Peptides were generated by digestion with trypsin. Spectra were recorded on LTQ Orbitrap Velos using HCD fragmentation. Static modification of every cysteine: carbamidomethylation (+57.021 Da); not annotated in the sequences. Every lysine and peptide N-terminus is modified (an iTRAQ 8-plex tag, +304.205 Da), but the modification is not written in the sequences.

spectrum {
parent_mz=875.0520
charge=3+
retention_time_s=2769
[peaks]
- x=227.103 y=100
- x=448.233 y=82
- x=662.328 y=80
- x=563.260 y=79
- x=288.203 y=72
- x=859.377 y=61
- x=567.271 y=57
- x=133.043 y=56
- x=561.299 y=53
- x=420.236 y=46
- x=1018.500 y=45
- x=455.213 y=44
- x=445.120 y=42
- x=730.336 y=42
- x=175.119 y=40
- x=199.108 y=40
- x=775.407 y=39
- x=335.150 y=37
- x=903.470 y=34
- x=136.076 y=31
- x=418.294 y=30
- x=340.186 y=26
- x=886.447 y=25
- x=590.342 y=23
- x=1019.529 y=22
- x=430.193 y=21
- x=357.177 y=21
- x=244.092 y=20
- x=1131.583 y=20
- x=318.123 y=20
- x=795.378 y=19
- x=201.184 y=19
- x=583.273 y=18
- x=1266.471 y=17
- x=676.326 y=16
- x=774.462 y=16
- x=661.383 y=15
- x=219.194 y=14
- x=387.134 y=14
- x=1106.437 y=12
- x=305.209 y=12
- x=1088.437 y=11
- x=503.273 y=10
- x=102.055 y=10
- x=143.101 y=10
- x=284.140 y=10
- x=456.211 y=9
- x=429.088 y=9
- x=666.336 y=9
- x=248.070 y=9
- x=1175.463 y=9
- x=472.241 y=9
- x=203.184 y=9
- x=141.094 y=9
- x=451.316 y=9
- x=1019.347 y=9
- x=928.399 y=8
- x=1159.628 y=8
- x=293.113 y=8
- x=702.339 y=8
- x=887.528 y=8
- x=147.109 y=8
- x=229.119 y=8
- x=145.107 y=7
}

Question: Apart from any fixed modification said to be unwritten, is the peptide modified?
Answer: Yes. On the peptide: oxidation on M2.

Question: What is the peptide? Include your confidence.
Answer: DM[Oxidation]YECSCPELDQLVDICR 99%

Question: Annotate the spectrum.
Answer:
m/z 227.103: int PE
m/z 448.233: y3
m/z 662.328: y5
m/z 563.260: y4
m/z 859.377: b4
m/z 567.271: b2
m/z 133.043: imm. C(cam)
m/z 420.236: b1
m/z 1018.500: y8
m/z 455.213: int PELD
m/z 730.336: b3
m/z 175.119: y1
m/z 199.108: int PE-CO
m/z 775.407: y6
m/z 335.150: y2
m/z 903.470: y7
m/z 136.076: imm. Y
m/z 340.186: int PEL
m/z 886.447: y7-NH3
m/z 357.177: int LDQ
m/z 244.092: int DQ
m/z 1131.583: y9
m/z 318.123: y2-NH3
m/z 795.378: b4-CH4SO
m/z 583.273: int PELDQ
m/z 1266.471: b7
m/z 387.134: int CPE
m/z 1106.437: b6
m/z 305.209: tag ion
m/z 1088.437: b6-H2O
m/z 503.273: b2-CH4SO
m/z 102.055: imm. E
m/z 456.211: int PELD M+1
m/z 666.336: b3-CH4SO
m/z 248.070: int CS
m/z 293.113: int YE
m/z 702.339: a3
m/z 229.119: int LD